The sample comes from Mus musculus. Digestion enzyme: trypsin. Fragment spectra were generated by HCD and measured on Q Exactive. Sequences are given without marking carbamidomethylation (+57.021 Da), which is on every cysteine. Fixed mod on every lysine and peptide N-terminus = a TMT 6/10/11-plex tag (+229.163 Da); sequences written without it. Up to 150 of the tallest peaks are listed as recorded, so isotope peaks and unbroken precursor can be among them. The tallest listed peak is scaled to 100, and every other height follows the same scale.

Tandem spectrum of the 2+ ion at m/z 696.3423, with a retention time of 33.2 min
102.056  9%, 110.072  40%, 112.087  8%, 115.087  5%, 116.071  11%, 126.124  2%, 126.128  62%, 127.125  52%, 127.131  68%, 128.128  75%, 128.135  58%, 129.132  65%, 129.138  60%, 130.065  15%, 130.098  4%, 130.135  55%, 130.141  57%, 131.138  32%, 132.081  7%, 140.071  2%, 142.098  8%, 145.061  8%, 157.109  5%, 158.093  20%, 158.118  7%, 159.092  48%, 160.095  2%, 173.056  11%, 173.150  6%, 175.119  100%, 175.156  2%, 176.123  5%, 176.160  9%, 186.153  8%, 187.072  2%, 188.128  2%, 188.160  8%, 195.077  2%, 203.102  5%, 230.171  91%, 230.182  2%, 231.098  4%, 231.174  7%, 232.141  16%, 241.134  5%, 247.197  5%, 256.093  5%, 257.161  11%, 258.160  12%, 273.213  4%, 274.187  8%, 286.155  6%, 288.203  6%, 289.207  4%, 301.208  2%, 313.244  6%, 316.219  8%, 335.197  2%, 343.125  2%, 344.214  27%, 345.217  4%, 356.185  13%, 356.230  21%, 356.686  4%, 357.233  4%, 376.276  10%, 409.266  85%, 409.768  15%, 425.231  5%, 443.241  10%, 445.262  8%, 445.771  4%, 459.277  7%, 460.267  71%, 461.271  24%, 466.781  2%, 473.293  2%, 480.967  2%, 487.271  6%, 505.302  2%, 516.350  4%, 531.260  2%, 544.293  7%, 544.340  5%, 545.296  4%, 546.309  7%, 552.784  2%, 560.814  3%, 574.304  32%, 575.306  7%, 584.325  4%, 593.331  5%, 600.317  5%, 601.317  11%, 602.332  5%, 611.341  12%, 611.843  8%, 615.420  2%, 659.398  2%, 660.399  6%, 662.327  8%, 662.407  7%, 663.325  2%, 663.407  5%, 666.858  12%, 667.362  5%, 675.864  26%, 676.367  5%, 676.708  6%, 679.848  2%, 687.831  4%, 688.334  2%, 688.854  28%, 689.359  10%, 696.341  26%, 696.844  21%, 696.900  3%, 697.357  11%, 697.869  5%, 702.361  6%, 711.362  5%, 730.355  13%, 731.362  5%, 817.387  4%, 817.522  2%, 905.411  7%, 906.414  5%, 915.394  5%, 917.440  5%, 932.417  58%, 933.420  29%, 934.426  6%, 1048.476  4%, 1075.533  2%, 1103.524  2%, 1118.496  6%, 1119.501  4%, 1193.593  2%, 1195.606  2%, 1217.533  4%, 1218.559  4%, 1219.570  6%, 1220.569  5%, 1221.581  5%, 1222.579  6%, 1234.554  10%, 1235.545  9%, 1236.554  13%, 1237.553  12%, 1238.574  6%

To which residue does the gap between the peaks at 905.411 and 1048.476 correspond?
A gap of 143.065 fits glutamate (E) with methylation, residue mass 143.058.

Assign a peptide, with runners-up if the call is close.
NE[Methyl]GGESDWVR - 0.90

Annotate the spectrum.
E immonium = 102.056 | R-NH3 immonium = 112.087 | reporter = 126.124 | reporter = 126.128 | reporter = 127.125 | reporter = 127.131 | reporter = 128.128 | reporter = 128.135 | reporter = 129.132 | reporter = 129.138 | reporter = 130.135 | reporter = 130.141 | reporter = 131.138 | y1-H2O+ = 157.109 | y1-NH3+ = 158.093 | W immonium = 159.092 | W immonium isotope = 160.095 | y1+ = 175.119 | y1+ isotope = 176.123 | cleaved tag = 230.171 | cleaved tag isotope = 231.174 | y2-NH3+ = 257.161 | y2+ = 274.187 | a1+ = 316.219 | b1+ = 344.214 | b1+ isotope = 345.217 | y3-NH3+ = 443.241 | a2+ = 459.277 | y3+ = 460.267 | y3+ isotope = 461.271 | b2+ = 487.271 | b3+ = 544.293 | b3+ isotope = 545.296 | b4+ = 601.317 | y5+ = 662.327 | y5+ isotope = 663.325 | precursor-NH3++ = 687.831 | precursor-NH3++ isotope = 688.334 | precursor++ = 696.341 | precursor++ isotope = 696.844 | a5+ = 702.361 | b5+ = 730.355 | b5+ isotope = 731.362 | b6+ = 817.387 | y8+ = 905.411 | y8+ isotope = 906.414 | b7-NH3+ = 915.394 | b7+ = 932.417 | b7+ isotope = 933.420 | b7+ 2nd isotope = 934.426 | y9+ = 1048.476 | b8+ = 1118.496 | b8+ isotope = 1119.501